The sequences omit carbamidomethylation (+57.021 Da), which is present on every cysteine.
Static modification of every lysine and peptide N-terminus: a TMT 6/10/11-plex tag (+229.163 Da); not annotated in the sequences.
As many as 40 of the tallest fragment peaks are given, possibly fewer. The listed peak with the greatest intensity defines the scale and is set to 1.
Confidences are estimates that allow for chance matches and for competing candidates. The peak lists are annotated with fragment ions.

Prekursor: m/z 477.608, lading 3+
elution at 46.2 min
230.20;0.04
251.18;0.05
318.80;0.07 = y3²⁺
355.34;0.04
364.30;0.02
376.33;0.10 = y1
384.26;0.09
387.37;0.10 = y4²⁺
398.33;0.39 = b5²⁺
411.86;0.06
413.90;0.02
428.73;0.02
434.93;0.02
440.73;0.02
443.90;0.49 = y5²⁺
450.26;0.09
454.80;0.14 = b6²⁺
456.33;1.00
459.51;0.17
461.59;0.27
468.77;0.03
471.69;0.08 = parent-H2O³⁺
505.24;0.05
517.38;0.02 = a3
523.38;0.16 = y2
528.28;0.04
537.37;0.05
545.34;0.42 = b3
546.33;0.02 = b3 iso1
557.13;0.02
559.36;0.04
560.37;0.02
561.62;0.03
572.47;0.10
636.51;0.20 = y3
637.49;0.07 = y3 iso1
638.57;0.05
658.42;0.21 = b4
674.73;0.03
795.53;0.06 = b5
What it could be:
  EGEIHLM[+15.9949]K [firm, 99%]
Elemental formula: C57[13C]8H109N13[15N]2O18S | Calculated mass: 1429.8005 Da | Matched intensity: 51% | Protein match: Nesprin-2 (SYNE2, Q8WXH0) | Position in protein: 1364-1371 | Protein's organism: Homo sapiens | Neutral mass: 1429.802 Da | Residues whose order the peaks leave open: E1-E3

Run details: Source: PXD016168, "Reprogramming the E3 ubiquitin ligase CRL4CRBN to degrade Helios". The biological source of the sample is Homo sapiens. The sample: run type: fraction series; strain: Jurkat; material: cells; health: T-cell acute lymphoblastic leukemia cell line; time: 4 hours; tmt channels: vehicle (DMSO) x3, ALV1 1 µM, ALV2 1 µM; fraction: 14. Enzyme used for proteolysis: trypsin. Spectra were recorded on Orbitrap Fusion Lumos using CID fragmentation. Low-resolution MS/MS; allow 0.5 m/z on fragment masses.